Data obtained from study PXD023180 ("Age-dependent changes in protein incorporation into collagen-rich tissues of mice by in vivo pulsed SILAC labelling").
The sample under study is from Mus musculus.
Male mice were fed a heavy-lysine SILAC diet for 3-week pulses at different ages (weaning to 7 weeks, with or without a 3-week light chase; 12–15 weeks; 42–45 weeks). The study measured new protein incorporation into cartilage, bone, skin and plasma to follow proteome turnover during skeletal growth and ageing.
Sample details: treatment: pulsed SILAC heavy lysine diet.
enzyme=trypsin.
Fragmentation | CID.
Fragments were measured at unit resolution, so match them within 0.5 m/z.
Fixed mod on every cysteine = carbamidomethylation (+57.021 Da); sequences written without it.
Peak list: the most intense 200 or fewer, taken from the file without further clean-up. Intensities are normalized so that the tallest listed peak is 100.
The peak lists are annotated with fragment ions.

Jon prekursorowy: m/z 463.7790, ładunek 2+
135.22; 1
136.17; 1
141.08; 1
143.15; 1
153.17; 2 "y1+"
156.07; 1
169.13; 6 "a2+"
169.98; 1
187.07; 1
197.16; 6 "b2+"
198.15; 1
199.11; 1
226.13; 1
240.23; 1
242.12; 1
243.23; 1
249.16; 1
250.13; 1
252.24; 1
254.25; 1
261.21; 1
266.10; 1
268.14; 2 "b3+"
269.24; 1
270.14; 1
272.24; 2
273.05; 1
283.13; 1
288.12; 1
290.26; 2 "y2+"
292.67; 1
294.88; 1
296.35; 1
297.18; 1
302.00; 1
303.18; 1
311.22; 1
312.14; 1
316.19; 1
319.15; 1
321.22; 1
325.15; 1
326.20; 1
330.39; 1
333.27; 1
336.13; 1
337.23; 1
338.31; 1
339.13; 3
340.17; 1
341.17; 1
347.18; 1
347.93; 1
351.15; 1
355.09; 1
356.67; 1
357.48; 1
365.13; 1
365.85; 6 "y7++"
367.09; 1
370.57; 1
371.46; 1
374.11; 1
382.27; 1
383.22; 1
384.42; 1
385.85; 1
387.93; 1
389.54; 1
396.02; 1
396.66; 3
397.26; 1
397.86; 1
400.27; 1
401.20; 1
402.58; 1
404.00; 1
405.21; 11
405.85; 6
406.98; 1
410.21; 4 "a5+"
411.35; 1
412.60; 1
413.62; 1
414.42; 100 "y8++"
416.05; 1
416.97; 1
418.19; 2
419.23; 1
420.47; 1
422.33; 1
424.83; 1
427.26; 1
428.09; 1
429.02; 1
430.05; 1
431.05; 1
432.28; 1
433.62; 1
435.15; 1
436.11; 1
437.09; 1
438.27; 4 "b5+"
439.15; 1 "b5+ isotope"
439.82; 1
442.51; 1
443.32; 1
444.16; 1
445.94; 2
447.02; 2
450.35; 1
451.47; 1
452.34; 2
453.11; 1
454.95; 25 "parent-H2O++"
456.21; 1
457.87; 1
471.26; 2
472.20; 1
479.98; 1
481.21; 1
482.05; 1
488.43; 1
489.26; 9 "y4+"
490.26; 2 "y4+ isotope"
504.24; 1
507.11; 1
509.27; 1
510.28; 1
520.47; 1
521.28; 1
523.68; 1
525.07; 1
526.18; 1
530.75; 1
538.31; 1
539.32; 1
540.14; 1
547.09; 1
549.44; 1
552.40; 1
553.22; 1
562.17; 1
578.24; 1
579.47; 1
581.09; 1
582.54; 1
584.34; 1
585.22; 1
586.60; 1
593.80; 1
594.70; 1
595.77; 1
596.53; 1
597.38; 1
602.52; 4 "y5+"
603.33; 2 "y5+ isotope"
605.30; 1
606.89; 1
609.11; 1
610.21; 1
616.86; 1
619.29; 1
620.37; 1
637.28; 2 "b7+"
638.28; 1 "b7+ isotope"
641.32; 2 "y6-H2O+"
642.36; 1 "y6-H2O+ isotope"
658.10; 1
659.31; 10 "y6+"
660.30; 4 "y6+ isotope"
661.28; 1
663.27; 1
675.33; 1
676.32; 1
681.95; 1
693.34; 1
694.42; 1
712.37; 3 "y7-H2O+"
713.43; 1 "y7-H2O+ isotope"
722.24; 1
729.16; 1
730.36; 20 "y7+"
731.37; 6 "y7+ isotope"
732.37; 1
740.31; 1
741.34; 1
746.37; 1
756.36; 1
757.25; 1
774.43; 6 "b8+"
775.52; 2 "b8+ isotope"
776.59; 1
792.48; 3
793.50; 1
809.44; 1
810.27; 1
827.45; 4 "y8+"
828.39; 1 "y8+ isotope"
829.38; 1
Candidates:
1) VPAGLAQHK[Label:13C(6)] (0.99)
Mods: a heavy SILAC label on K9; Formula: C35[13C]6H69N13O11; Share of listed intensity explained: 74%; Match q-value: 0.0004; Taxon: Mus musculus